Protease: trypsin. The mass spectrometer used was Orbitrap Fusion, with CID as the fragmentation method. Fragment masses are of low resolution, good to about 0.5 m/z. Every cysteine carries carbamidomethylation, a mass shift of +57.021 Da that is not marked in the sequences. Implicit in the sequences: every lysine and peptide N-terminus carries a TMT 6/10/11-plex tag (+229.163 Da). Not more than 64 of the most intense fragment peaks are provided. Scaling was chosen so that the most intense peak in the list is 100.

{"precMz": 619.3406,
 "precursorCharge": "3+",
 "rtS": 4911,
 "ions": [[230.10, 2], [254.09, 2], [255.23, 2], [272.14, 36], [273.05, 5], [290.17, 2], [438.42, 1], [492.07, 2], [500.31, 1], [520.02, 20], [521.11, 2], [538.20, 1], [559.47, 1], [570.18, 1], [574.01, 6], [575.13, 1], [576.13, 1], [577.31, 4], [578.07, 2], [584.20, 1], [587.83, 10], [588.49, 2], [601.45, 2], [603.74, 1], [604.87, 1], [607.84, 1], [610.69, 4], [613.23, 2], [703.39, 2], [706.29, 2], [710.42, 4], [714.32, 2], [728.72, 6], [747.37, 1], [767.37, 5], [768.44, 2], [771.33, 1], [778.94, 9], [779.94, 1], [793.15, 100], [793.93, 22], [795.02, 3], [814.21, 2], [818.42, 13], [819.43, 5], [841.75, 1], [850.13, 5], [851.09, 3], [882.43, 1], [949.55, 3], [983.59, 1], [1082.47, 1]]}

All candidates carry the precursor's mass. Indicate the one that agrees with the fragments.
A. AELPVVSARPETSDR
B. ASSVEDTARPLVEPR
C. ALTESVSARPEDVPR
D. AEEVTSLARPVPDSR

ASSVEDTARPLVEPR, listed as B. The matched b and y ions number 5 for A, 12 for B, 3 for C and 3 for D.

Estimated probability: 0.99
Ions assigned: 272.14 y2 | 710.42 y6 | 520.02 y9²⁺ | 577.31 y10²⁺ | 703.39 b5 | 818.42 b6 | 574.01 b9²⁺ | 793.15 b13²⁺ | 254.09 y2-H2O | 819.43 b6+i